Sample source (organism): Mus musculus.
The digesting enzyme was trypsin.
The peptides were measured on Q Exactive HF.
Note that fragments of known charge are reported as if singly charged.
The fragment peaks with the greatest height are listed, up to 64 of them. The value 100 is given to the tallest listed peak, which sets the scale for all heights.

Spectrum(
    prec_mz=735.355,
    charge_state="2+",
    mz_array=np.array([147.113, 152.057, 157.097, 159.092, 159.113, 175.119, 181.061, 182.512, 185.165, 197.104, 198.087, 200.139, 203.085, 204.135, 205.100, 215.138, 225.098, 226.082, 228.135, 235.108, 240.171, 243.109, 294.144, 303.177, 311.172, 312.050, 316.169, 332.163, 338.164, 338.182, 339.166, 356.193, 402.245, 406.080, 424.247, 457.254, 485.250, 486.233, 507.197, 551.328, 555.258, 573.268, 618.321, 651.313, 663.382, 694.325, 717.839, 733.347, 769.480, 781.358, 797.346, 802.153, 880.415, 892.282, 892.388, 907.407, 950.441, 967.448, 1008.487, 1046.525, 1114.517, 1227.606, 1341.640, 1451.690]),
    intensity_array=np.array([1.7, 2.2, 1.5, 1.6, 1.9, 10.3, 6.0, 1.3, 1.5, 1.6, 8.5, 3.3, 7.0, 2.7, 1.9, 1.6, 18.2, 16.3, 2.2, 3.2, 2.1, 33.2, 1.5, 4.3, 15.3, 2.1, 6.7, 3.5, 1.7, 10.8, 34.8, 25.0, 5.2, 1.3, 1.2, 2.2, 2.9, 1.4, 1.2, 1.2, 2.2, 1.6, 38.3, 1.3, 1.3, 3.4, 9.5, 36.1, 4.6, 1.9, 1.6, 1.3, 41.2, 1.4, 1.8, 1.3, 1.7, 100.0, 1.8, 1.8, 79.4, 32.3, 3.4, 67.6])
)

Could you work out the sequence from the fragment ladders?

Precursor neutral mass is 1468.695 Da (m/z 735.355, charge state 2+).

From the C-terminus, the y series, with water plus one proton (19.018) as its origin:
y1 175.119: +156.101 = R
y2 303.177: +128.058 = Q
y3 402.245: +99.068 = V
y5 618.321: +216.076 = perhaps C + L/I, or D + T, or E + S (order unknown)
y6 733.347: +115.026 = D
y7 880.415: +147.068 = F
y8 967.448: +87.033 = S
y9 1114.517: +147.069 = F
y10 1227.606: +113.089 = L/I
y11 1341.640: +114.034 = N
Subtracting the last y ion from MH+: 128.06 = Q

The b ions, taken from the N-terminus, build up from a proton (1.007):
b2 243.109: +242.102 = perhaps N + Q (order unknown)
b3 356.193: +113.084 = L/I

Sequence with mass gaps: QNLFSFD<216.076>VQR. Each L may be isoleucine.

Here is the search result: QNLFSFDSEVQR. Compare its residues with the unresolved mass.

SE accounts for the 216.076 gap (calc. 216.075).
Its calculated mass is 1468.695 Da, and the precursor gives 1468.695.

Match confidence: 99%
Fragment assignments: y1 at 175.119, int NL-CO at 200.139, b2-H2O at 225.098, b2-NH3 at 226.082, int NL at 228.135, int FS at 235.108, b2 at 243.109, y2 at 303.177, b3-H2O at 338.182, b3-NH3 at 339.166, b3 at 356.193, y3 at 402.245, b4-H2O at 485.250, b4-NH3 at 486.233, b5-NH3 at 573.268, y5 at 618.321, y6 at 733.347, y7 at 880.415, y8 at 967.448, y9 at 1114.517, y10 at 1227.606, y11 at 1341.640